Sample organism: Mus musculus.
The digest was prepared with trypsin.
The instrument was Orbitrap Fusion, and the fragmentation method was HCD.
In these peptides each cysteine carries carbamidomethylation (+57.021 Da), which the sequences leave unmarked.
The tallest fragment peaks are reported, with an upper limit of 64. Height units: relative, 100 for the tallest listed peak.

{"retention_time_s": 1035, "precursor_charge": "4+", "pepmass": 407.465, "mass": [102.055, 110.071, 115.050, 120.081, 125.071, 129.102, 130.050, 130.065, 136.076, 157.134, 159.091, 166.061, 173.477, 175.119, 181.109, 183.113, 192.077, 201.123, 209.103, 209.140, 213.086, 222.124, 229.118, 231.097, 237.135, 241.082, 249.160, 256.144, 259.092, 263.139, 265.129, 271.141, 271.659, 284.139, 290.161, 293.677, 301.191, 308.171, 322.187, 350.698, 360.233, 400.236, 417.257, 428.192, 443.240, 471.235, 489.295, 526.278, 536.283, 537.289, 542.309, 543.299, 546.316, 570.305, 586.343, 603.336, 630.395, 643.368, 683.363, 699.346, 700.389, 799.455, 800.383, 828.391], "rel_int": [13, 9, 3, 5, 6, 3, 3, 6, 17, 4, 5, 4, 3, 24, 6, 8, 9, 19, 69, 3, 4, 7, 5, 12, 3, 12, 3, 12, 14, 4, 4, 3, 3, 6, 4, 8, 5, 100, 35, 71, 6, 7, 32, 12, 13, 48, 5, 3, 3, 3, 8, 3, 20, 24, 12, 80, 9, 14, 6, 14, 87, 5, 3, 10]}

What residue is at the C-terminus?
R, arginine.

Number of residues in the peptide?
Residues: 12.

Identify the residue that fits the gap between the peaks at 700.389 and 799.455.
For a gap of 99.066, the match is valine (V), with residue mass 99.068.

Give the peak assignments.
175.12 (y1 +R); 417.26 (y2 +K(gg)); 603.34 (y3 +W); 700.39 (y4 +P); 350.70 (y4^2); 799.46 (y5 +V); 400.24 (y5^2); 209.10 (b2 +AH); 308.17 (b3 +V); 471.24 (b4 +Y); 570.31 (b5 +V); 699.35 (b6 +E); 828.39 (b7 +E); 683.36 (y4-17); 290.16 (b3-18); 181.11 (a2); 443.24 (a4); 542.31 (a5); 201.12 (int VE-28); 209.14 (int HV-28); 229.12 (int VE); 231.10 (int EE-28); 237.14 (int HV); 241.08 (int EE-18); 256.14 (int PW-28); 259.09 (int EE); 263.14 (int VY); 284.14 (int PW); 526.28 (int PWK(gg)); 102.06 (immonium E); 110.07 (immonium H); 136.08 (immonium Y); 159.09 (immonium W)

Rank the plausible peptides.
AHVYVEEVPWK(gg)R 99%

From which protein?
Uricase (Uox, P25688), residues 108 to 119.

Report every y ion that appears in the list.
y1, y2, y3, y4 and y5.

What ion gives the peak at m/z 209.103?
You are looking at b2 at m/z 209.103, which corresponds to the first 2 residues (AH), charge 1+.